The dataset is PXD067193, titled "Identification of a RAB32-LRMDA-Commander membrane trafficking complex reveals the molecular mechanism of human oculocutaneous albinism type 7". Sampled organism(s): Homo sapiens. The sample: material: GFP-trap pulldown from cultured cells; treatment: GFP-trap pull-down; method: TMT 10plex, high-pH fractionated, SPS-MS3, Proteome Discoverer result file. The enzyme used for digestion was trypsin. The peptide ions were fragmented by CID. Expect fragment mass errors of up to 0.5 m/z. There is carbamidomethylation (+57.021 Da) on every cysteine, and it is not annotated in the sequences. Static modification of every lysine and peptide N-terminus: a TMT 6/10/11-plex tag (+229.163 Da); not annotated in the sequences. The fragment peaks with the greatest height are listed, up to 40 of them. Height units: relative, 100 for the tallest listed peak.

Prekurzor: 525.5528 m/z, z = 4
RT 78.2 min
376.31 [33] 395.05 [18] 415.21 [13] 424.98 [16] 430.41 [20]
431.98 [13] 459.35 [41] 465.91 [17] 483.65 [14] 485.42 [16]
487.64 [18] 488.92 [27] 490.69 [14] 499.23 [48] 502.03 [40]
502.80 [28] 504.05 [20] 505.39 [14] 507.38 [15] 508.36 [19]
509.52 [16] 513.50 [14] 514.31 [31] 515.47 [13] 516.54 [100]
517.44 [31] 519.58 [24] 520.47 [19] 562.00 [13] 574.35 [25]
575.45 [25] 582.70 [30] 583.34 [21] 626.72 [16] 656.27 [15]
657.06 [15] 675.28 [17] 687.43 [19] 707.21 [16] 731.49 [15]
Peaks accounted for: y1 = 376.31, y8^2+ = 707.21, b4 = 574.35, b5 = 687.43, b6^2+ = 395.05, a3 = 459.35, b9^2+ or y6^2+ = 582.70
First choice: ASVSITFDNSDKK
Probability correct: 0.90
Lower-ranked matches: -
Elemental formula: C84[13C]12H158N19[15N]3O29
Precursor mass error: -2.7 ppm
Share of listed intensity explained: 20%
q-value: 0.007
Source protein: Structural maintenance of chromosomes protein 2 (SMC2, O95347)
Residues whose order the peaks leave open: A1-S4, F7-K12